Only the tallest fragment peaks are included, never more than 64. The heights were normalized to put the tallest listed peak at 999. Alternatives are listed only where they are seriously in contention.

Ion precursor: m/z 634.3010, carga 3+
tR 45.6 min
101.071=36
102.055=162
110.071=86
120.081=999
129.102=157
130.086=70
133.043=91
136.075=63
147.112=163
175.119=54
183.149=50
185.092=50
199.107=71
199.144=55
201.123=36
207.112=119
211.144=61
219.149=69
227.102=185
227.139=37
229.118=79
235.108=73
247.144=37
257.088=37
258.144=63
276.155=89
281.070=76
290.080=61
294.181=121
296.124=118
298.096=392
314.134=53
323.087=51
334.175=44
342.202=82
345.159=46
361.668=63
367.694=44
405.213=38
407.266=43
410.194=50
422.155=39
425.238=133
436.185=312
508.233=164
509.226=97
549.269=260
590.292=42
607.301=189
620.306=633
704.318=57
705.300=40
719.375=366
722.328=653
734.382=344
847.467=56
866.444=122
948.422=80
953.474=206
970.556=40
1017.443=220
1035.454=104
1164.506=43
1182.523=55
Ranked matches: {"C[+57.0215]HPLVDPESFVALC[+57.0215]EK": "near certain, 99%"}
Modified residues: carbamidomethylation on C1 and carbamidomethylation on C14
Molecular formula: C83H129N21O26S2
Calculated monoisotopic mass: 1899.8859 Da
Matched intensity: 84%
Backbone bonds with an ion: 13 of 15
Taxon: Mus musculus
Order not shown by the fragments: C1-H2, P3-L4
Fragment ions:
102.055  E immonium
110.071  H immonium
120.081  F immonium
129.102  y1-H2O
130.086  y1-NH3
133.043  a1
147.112  y1
183.149  int. PL-CO
199.107  int. PE-CO
207.112  int. SF-CO
211.144  int. PL
219.149  int. FV-CO
227.102  int. PE
235.108  int. SF
247.144  int. FV
258.144  y2-H2O
276.155  y2
290.080  int. C[+57.0215]E
296.124  int. PES-H2O
298.096  b2
314.134  int. PES
334.175  int. SFV
345.159  int. ALC[+57.0215]
361.668  b6^2
405.213  int. SFVA
410.194  b7^2
425.238  int. PLVD
436.185  y3
508.233  b4
509.226  b9-H2O^2
549.269  y4
590.292  y10^2
607.301  b5
620.306  y5
704.318  b6-H2O
719.375  y6
722.328  b6
866.444  y7
948.422  b8
953.474  y8
1017.443  b9-H2O
1035.454  b9
1164.506  b10-H2O
1182.523  b10

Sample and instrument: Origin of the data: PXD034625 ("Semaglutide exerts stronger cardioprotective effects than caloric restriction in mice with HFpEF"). Sample source (organism): Mus musculus. Sample details: material: blood plasma. Proteolysis was carried out with trypsin. Fragmentation technique: HCD.